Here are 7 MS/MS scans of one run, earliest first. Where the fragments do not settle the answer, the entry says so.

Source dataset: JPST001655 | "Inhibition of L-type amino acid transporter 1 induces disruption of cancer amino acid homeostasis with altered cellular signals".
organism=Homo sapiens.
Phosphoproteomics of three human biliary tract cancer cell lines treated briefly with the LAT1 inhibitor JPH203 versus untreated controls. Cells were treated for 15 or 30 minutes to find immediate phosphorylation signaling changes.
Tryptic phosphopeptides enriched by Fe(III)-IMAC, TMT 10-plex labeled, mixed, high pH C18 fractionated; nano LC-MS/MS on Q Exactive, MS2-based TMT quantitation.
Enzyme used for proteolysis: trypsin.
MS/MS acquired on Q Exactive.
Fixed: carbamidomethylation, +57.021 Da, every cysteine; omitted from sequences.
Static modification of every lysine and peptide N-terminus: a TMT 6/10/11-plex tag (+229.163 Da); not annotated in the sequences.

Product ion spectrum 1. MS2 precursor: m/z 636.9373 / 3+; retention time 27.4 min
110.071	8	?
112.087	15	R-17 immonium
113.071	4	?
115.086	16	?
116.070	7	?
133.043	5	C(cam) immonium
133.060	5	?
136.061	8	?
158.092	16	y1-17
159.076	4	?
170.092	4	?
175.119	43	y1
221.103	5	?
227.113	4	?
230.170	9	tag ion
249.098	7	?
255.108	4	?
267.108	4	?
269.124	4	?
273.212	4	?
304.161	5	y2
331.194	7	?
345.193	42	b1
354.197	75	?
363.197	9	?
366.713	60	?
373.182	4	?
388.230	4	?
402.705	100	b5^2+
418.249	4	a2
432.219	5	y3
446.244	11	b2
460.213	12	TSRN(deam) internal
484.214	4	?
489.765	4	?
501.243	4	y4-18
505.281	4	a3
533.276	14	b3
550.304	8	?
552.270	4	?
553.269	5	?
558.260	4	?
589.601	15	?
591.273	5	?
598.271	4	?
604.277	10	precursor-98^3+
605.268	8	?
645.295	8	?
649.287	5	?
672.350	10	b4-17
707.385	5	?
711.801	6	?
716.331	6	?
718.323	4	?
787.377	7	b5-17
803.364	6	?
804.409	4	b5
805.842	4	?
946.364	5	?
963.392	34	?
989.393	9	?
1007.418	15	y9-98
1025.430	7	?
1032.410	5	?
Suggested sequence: DTSRN(deam)CS(ph)ASTSQER
Chance of being right: 70%

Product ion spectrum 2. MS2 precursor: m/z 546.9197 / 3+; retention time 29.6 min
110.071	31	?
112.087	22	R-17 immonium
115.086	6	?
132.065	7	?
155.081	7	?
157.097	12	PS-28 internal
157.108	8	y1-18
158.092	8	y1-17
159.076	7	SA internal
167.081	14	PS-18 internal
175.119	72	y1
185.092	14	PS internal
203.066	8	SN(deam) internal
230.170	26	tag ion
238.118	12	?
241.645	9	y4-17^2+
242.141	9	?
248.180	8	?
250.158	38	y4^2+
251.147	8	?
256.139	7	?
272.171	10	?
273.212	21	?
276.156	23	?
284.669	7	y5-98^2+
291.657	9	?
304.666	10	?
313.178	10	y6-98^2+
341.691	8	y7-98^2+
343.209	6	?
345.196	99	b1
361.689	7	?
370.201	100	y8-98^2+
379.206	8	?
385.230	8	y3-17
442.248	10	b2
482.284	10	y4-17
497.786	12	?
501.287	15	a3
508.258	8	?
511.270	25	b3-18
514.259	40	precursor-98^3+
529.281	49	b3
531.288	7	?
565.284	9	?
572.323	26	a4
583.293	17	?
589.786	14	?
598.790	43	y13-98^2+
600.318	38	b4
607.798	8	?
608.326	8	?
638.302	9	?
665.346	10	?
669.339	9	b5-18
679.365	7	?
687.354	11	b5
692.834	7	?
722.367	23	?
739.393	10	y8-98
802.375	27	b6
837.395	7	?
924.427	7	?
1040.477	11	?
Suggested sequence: DPSASN(deam)GGGS(ph)PARR
Chance of being right: 90%
Precursor error: +0.7 ppm; Source protein: Vinexin (SORBS3, O60504); Taxon: Homo sapiens

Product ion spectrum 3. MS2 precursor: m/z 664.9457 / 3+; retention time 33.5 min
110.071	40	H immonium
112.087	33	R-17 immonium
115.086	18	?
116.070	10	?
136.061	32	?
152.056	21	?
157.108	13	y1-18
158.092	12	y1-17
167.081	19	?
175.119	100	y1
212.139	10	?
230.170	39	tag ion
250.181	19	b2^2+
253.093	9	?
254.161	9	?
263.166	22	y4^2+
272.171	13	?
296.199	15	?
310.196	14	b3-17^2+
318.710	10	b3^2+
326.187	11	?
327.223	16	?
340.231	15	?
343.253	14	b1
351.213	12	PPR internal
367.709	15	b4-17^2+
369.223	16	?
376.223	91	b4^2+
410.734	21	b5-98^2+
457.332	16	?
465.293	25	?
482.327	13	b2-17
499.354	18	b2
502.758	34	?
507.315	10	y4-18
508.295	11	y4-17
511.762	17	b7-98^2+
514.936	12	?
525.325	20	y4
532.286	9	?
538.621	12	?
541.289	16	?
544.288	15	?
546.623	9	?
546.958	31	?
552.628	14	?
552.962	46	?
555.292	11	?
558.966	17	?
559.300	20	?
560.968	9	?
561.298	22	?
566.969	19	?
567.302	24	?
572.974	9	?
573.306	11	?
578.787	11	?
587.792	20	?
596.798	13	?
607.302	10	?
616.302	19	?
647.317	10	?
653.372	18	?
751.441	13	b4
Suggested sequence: IRHDS(ph)SDT(ph)S(ph)PPRR
Chance of being right: 60%
Next best: IRHDSS(ph)DT(ph)S(ph)PPRR (confidence 25%); IRHDS(ph)S(ph)DTS(ph)PPRR (confidence 10%)
Source protein: BUD13 homolog (BUD13, Q9BRD0); Taxon: Homo sapiens

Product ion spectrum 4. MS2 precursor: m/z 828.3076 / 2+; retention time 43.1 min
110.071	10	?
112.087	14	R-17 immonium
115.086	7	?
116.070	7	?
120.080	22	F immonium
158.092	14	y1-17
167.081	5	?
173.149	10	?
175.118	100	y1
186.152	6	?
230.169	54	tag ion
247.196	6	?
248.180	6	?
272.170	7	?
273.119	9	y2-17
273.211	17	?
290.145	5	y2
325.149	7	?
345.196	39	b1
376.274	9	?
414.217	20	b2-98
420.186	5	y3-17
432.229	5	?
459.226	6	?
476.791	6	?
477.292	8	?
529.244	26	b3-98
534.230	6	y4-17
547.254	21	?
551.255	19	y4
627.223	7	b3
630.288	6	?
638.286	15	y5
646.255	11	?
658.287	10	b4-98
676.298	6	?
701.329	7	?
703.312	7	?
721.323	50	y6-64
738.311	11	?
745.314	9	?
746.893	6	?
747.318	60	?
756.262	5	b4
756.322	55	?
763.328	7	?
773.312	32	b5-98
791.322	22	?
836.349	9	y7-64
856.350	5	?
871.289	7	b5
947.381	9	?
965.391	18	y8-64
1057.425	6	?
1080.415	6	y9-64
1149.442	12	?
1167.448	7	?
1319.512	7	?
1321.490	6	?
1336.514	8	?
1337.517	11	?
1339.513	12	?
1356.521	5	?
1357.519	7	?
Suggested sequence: DS(ph)DEDM(ox)SNFDR
Chance of being right: 85%
Next best: DSDEDM(ox)S(ph)NFDR (confidence 10%)
Precursor error: -0.9 ppm; Source protein: Prostaglandin E synthase 3 (PTGES3, Q15185); Taxon: Homo sapiens; Specificity: one end was not made by the enzyme

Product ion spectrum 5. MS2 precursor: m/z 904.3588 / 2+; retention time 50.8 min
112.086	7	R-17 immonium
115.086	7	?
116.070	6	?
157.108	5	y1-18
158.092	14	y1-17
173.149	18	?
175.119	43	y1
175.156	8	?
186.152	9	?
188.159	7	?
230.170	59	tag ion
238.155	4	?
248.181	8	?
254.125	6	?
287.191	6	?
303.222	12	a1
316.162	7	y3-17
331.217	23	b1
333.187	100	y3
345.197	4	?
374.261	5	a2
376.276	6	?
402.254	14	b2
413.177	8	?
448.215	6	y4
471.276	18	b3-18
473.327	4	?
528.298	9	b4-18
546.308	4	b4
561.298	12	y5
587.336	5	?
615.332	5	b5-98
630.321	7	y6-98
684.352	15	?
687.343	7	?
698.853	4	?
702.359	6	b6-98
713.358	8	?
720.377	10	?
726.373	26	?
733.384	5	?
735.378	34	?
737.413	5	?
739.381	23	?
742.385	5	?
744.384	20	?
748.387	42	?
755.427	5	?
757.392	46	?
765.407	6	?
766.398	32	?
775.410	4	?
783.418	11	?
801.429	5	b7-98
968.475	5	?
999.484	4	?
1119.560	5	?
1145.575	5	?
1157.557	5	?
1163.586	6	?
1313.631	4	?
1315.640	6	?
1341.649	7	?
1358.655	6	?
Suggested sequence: TASGS(ph)SVT(ph)S(ph)LDGTR
Chance of being right: 55%
Next best: TAS(ph)GSSVT(ph)S(ph)LDGTR (confidence 25%); TASGSS(ph)VT(ph)S(ph)LDGTR (confidence 20%)
Source protein: Protein NDRG1 (NDRG1, Q92597); Taxon: Homo sapiens

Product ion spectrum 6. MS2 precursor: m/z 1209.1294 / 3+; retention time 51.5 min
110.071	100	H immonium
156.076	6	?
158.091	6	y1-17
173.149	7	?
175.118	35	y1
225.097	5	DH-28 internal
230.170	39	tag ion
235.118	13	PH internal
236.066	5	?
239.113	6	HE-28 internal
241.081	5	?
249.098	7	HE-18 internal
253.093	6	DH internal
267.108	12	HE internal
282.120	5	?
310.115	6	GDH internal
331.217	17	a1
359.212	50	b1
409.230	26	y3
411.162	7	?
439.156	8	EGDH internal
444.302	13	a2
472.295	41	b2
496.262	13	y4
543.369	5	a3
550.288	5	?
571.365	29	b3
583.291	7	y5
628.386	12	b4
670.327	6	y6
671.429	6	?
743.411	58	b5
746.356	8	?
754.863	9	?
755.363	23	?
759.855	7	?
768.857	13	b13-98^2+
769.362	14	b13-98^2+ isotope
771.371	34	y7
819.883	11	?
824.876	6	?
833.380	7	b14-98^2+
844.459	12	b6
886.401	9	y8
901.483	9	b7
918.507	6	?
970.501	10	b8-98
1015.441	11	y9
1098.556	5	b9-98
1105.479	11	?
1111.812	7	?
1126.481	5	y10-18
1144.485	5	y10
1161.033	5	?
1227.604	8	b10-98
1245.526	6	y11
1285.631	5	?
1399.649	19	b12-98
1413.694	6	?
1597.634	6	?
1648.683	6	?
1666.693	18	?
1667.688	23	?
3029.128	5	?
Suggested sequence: ELVGDTGS(ph)QEGDHEPS(ph)GS(ph)ETEEDTSSSPHR
Chance of being right: 85%
Precursor error: +0.3 ppm; Source protein: Small integral membrane protein 13 (SMIM13, P0DJ93); Taxon: Homo sapiens

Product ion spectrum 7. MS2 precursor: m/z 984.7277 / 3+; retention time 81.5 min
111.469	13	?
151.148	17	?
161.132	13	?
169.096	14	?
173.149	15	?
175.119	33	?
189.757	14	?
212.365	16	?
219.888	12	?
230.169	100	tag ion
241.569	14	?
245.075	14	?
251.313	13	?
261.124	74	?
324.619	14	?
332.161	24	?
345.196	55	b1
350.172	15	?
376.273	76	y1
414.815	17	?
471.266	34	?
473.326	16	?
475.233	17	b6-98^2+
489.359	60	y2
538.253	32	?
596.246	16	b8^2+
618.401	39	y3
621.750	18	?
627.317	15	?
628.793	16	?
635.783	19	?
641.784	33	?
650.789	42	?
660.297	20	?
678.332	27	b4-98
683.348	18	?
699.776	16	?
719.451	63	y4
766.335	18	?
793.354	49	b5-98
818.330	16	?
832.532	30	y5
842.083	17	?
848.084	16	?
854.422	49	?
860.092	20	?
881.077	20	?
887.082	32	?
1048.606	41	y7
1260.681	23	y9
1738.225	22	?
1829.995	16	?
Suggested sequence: DTYS(ph)DRSGS(ph)S(ph)S(ph)PDSEITELK
Chance of being right: 60%
Next best: DTYS(ph)DRS(ph)GSS(ph)S(ph)PDSEITELK (confidence 10%); DT(ph)YSDRSGS(ph)S(ph)S(ph)PDSEITELK (confidence 10%); DTYS(ph)DRS(ph)GS(ph)SS(ph)PDSEITELK (confidence 10%)
Source protein: CTP synthase 1 (CTPS1, P17812); Taxon: Homo sapiens